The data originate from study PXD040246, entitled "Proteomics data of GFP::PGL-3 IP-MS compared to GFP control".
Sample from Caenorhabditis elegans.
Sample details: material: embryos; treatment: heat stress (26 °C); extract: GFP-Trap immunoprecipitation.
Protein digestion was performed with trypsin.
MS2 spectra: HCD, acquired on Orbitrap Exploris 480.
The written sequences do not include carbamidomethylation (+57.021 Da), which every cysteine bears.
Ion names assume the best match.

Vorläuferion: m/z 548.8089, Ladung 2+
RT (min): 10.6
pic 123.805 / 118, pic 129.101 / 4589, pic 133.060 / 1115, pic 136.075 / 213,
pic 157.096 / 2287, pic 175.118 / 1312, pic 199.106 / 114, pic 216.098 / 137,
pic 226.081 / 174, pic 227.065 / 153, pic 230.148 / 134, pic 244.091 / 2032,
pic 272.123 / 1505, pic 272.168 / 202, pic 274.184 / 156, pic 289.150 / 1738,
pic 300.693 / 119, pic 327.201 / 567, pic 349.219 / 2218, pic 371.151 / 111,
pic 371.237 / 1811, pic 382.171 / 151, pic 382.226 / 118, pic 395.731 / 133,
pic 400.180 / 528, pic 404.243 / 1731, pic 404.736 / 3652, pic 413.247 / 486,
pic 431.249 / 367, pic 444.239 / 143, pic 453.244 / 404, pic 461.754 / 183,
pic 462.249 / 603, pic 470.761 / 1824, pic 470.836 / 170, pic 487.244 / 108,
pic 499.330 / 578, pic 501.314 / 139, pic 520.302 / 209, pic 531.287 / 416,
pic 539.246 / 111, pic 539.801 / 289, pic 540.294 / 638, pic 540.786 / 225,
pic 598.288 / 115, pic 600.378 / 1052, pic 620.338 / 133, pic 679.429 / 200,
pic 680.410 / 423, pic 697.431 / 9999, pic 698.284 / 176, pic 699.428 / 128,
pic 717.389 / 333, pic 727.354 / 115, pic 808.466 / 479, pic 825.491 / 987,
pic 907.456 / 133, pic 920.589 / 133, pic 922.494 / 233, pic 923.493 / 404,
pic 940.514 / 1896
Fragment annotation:
129.10,a2
157.10,b2
175.12,y1
199.11,internal PT
216.10,internal DQ-CO
230.15,internal TK
244.09,internal DQ
272.12,b3
274.18,y2
300.69,y5++
327.20,internal PTK
349.22,y6++
371.24,y3
382.17,b4-H2O
400.18,b4
404.24,y7-H2O++
404.74,y7-NH3++
413.25,y7++
461.75,b9++
462.25,y8-NH3++
470.76,y8++
499.33,y4
539.80,precursor-H2O++
540.29,precursor-NH3++
600.38,y5
680.41,y6-NH3
697.43,y6
808.47,y7-NH3
825.49,y7
922.49,b9
923.49,y8-NH3
940.51,y8
Likeliest peptide: GVDQPTKPVR
Estimated probability: 0.99
Modified residues: none; Molecular formula: C47H81N15O15; Bonds covered: 8 of 9; Protein: HoloCentric chromosome binding Protein (hcp-1, O76447); Protein positions: 191-200; Taxon: Caenorhabditis elegans